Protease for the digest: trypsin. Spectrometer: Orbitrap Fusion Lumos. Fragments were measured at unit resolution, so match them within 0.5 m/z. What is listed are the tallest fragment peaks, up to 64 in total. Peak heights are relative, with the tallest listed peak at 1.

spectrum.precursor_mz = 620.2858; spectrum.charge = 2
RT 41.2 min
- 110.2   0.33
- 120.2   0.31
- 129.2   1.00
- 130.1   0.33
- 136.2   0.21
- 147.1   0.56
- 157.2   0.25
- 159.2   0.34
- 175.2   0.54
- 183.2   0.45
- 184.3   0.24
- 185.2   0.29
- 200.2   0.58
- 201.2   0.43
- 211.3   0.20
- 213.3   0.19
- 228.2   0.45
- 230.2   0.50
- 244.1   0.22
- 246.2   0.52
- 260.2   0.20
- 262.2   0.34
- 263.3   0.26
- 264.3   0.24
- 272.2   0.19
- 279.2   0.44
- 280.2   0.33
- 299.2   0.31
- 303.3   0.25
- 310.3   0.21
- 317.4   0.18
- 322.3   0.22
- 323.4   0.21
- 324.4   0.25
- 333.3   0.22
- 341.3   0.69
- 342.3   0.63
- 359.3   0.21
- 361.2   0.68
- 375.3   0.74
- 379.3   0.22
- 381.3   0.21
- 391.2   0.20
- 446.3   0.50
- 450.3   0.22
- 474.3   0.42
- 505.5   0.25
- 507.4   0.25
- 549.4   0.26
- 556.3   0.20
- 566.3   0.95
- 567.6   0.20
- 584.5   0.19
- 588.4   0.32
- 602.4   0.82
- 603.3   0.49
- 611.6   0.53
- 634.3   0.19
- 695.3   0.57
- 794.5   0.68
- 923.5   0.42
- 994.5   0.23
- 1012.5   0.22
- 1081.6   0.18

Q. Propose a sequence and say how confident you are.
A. TGSAEVEPYMR (0.99)

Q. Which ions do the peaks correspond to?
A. y1 (175.2), y4 (566.3), y5 (695.3), y6 (794.5), y7 (923.5), y8 (994.5), y9 (1081.6), b2 (159.2), b3 (246.2), b4 (317.4), b5 (446.3), y1-18 (157.2), y4-17 (549.4), b3-18 (228.2), b4-18 (299.2), precursor-18^2+ (611.6), imm(Y) (136.2)

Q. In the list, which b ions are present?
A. b2, b3, b4 and b5.

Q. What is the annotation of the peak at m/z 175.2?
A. The ion y1 accounts for m/z 175.2: the last residue (R), charge 1+.

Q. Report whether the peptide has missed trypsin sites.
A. The peptide contains none.

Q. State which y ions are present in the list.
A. y1, y4, y5, y6, y7, y8 and y9.